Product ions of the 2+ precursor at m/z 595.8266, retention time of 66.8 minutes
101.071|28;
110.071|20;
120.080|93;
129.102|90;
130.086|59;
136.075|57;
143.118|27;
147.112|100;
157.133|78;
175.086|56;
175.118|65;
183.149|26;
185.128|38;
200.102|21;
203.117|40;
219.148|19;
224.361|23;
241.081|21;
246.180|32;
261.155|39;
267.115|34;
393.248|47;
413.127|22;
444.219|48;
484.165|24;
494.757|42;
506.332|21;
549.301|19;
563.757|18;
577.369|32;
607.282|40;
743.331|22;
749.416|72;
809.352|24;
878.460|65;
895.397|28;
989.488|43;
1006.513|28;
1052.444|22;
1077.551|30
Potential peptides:
  LAQEGDALFVK, 0.99
Modified residues: none; Cleavages seen: 9 of 10; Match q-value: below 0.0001; Precursor neutral mass: 1189.639 Da; Order taken from the database: G5-D6
Ions assigned: 147.112 = y1+, 120.080 = imm. F, 129.102 = y1-H2O+, 157.133 = a2+, 749.416 = y7+, 878.460 = y8+, 130.086 = y1-NH3+, 393.248 = y3+, 989.488 = y9-NH3+, 494.757 = y9-H2O++, 185.128 = b2+, 246.180 = y2+, 577.369 = y5+, 1077.551 = y10+, 101.071 = imm. Q, 1006.513 = y9+, 200.102 = int. AQ, 506.332 = y4+

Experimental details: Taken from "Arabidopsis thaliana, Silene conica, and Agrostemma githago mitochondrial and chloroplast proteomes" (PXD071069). Experimental condition: organism: Arabidopsis thaliana; strain: Col-0; material: purified chloroplasts from rosette leaves; time: about 9 weeks after sowing; medium: potting mix, short day (10 h light); extract: PreOmics iST lysis, S-trap tryptic digest. Enzyme used for proteolysis: trypsin. Peptides were fragmented with HCD and the spectra were recorded on Q Exactive HF.